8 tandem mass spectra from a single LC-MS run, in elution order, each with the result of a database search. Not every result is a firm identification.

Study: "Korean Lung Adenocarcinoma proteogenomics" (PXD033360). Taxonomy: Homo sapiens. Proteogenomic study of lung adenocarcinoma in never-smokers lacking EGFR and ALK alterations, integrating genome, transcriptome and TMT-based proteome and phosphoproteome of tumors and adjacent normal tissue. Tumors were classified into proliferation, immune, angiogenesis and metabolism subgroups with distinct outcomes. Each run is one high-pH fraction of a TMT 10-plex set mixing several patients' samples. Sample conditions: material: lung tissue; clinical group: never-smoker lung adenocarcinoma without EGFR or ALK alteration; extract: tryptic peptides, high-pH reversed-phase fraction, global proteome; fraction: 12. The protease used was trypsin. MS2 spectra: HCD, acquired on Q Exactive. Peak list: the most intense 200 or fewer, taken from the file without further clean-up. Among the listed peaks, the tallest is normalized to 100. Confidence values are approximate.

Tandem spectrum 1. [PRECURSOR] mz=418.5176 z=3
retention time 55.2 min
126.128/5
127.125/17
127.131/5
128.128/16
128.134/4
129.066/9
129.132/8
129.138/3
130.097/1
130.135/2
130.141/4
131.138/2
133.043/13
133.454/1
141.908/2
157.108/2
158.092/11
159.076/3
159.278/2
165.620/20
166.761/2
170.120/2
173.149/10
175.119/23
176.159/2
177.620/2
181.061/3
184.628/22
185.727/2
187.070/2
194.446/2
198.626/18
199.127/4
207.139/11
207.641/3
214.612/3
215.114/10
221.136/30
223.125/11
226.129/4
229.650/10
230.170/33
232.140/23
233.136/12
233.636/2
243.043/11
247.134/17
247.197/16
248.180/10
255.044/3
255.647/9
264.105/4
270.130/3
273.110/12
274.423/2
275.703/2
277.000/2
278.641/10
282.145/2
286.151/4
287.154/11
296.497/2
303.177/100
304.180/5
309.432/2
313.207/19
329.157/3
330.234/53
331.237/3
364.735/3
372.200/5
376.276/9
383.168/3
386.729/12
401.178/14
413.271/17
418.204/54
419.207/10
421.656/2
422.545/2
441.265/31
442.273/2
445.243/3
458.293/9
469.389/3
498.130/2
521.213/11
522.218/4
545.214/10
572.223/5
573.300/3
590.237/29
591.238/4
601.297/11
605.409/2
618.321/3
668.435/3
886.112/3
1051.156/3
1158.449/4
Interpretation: unknown

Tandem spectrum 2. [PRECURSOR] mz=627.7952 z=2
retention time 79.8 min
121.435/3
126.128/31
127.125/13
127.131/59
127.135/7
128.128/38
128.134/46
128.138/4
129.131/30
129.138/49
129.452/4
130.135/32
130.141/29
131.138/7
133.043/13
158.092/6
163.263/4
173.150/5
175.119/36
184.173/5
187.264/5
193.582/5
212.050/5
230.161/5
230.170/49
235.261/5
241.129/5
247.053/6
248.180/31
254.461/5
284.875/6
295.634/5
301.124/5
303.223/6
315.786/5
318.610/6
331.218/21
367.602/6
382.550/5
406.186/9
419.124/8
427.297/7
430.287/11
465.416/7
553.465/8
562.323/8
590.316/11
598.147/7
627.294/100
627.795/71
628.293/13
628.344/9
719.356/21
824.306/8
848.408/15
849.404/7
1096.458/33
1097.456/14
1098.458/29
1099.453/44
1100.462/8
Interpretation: unknown

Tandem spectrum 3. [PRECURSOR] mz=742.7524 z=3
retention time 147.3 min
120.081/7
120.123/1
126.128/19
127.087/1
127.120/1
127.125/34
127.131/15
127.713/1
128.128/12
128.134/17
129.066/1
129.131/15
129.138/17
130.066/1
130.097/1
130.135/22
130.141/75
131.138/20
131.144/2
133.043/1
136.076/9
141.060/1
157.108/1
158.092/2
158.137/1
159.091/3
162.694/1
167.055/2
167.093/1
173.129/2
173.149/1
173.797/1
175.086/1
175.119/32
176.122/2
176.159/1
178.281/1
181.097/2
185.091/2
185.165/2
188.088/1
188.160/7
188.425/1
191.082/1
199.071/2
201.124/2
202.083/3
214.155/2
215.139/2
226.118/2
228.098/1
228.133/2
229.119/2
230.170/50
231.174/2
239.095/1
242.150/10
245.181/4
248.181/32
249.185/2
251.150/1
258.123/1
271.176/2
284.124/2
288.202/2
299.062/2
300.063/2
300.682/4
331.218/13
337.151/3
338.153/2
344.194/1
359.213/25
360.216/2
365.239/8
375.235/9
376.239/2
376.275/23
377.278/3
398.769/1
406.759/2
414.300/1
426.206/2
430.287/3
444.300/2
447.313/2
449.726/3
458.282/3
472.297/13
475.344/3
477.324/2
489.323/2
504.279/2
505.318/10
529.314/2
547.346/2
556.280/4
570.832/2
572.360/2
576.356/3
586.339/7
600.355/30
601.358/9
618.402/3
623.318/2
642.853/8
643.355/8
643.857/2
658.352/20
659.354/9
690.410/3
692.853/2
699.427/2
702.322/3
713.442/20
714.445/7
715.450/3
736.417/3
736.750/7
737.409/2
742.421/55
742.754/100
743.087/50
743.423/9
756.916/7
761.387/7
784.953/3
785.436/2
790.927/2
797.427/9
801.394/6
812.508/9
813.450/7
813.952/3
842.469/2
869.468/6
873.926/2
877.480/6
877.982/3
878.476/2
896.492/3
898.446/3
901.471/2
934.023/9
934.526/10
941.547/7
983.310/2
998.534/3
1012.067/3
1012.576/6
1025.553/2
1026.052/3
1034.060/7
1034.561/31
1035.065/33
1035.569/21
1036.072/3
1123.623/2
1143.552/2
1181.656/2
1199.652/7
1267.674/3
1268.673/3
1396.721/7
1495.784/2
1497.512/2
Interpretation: no reliable match

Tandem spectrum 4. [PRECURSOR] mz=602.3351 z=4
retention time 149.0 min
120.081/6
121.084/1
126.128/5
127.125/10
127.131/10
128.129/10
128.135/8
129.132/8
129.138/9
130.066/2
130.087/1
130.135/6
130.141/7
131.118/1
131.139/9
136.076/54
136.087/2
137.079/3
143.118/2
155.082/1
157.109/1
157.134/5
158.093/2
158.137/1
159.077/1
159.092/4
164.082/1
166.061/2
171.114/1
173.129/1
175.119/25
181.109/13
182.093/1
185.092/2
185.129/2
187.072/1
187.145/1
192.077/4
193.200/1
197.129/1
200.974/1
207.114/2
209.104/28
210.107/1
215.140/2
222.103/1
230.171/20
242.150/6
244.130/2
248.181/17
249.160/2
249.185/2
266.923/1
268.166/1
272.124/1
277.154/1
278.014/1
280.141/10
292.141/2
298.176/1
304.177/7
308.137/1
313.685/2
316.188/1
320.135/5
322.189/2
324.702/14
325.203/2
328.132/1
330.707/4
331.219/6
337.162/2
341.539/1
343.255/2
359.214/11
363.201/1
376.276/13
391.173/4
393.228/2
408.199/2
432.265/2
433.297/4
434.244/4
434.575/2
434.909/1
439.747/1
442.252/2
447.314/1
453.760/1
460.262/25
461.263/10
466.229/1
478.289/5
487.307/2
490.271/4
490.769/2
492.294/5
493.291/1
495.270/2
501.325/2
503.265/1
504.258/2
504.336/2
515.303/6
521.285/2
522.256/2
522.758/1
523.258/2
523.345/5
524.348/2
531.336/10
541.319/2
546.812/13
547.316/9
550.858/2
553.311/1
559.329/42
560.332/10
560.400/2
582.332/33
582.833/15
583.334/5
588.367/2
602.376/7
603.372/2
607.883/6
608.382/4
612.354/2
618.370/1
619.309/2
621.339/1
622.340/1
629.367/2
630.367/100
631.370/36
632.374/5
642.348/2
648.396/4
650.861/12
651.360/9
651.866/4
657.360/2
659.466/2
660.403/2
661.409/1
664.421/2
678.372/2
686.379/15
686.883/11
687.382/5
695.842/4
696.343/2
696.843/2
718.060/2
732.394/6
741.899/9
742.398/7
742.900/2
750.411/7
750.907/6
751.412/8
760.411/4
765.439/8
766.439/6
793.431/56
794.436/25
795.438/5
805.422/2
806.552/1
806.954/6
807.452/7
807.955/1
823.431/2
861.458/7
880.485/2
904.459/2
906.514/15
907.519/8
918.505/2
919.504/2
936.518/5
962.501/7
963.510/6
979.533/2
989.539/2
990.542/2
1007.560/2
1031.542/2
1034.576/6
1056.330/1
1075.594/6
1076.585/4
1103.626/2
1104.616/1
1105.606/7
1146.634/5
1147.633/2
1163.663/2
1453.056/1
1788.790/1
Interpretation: no peptide assigned

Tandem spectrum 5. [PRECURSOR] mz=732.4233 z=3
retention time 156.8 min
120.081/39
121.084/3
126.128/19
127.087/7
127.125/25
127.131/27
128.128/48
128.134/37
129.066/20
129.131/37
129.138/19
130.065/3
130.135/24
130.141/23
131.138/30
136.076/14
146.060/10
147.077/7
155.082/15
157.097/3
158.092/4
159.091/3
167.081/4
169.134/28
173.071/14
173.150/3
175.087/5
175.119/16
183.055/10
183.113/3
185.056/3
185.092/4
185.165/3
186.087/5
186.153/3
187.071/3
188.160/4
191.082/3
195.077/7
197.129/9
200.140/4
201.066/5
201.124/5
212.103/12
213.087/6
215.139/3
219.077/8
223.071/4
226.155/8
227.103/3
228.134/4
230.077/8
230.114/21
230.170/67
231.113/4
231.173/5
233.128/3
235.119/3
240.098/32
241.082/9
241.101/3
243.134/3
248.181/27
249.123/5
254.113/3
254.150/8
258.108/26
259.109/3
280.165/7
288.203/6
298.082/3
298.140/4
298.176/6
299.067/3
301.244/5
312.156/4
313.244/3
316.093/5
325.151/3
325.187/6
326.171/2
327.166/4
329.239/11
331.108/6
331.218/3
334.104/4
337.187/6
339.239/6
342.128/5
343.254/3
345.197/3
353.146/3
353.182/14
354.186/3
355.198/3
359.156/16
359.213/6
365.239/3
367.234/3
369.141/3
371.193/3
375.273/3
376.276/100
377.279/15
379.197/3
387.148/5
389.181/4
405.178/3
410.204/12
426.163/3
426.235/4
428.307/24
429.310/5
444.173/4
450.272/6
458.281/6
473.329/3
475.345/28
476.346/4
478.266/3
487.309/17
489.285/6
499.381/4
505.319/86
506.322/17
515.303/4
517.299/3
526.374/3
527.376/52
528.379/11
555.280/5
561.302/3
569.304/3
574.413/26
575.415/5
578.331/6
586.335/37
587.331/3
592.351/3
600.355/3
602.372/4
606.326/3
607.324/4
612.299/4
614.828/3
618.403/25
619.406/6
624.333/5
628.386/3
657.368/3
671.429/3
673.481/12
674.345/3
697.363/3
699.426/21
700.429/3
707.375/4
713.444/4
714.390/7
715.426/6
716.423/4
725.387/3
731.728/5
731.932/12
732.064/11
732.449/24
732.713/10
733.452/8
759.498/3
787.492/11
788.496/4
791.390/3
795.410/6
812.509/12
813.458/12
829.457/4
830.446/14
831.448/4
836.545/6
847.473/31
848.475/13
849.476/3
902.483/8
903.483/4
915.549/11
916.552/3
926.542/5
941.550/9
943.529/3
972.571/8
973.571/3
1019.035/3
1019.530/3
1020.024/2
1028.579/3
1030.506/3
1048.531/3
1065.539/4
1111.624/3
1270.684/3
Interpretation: not identified

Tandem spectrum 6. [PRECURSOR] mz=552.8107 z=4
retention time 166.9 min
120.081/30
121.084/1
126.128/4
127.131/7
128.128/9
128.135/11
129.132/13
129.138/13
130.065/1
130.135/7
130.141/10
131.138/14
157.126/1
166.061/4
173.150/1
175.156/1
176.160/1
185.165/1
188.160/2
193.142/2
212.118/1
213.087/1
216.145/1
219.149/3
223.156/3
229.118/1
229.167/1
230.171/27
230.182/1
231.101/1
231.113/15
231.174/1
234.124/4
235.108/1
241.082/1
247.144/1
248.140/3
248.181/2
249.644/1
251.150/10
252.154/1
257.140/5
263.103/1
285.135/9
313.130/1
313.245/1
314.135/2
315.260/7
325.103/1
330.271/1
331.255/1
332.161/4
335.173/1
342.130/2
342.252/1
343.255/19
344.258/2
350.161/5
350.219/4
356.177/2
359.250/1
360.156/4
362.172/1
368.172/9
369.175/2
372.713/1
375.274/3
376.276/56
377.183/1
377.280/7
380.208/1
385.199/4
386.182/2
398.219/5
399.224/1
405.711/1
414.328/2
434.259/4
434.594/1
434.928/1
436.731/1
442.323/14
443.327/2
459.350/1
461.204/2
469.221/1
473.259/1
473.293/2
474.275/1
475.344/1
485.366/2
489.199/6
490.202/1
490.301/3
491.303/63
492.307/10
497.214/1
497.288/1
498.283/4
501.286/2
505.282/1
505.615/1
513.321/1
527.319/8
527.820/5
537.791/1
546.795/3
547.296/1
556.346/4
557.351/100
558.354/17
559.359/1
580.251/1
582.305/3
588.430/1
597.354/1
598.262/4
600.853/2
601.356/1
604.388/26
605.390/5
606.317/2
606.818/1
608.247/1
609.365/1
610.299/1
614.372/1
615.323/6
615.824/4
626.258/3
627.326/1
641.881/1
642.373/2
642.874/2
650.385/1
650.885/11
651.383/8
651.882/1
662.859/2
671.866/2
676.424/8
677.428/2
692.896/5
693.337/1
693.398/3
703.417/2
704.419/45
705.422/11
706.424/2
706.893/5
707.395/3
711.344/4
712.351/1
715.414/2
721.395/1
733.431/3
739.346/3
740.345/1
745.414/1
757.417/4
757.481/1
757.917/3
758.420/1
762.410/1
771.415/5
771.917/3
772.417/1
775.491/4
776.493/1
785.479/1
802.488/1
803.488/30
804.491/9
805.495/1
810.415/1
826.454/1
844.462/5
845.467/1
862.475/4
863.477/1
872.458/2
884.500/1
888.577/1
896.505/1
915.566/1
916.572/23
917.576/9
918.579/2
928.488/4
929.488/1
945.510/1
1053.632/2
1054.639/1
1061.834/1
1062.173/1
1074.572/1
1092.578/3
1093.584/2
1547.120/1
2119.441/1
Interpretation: no peptide assigned

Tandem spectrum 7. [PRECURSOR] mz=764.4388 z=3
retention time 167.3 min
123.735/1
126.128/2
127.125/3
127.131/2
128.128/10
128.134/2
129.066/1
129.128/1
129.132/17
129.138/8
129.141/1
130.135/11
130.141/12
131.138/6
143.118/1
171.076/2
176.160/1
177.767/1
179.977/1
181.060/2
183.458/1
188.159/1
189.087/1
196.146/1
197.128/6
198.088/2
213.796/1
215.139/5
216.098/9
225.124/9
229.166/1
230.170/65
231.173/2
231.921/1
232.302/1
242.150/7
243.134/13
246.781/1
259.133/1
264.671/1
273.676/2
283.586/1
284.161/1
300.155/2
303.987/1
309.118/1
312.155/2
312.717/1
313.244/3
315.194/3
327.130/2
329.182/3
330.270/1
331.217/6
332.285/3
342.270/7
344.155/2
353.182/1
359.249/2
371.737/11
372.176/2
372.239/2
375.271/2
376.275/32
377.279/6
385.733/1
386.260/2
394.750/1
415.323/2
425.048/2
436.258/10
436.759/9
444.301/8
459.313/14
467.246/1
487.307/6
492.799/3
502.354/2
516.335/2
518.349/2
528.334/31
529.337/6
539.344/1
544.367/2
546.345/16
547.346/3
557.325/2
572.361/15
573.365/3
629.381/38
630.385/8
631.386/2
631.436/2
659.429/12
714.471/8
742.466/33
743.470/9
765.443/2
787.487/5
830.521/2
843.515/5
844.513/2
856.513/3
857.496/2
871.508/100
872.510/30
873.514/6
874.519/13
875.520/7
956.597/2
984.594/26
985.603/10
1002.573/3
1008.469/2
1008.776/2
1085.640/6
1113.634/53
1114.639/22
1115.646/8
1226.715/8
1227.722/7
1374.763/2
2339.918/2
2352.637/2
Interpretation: no peptide assigned

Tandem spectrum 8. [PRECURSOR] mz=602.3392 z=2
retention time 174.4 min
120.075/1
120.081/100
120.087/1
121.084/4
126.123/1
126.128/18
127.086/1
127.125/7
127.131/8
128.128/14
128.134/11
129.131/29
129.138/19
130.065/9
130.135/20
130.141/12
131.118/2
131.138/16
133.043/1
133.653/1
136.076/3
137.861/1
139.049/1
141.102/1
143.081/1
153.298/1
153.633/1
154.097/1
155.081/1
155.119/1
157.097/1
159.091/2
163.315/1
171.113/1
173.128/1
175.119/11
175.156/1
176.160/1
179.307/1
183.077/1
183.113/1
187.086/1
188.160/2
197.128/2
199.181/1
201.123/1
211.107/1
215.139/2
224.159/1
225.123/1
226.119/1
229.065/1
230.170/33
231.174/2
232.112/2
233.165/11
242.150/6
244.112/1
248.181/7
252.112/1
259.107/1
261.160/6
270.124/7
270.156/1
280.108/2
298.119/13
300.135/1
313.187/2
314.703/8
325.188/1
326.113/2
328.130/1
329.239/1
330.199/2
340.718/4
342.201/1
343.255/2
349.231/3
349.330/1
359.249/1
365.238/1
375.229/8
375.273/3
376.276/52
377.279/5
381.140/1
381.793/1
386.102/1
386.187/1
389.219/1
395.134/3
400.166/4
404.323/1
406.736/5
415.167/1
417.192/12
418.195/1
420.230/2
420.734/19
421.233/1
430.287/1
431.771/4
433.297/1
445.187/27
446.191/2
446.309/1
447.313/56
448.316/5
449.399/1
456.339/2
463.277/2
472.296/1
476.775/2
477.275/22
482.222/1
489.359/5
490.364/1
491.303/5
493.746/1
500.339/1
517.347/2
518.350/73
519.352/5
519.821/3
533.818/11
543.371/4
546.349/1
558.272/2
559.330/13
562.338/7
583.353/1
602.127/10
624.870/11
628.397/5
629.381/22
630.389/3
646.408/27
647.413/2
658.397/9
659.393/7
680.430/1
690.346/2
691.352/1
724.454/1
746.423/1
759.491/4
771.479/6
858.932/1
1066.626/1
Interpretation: no reliable match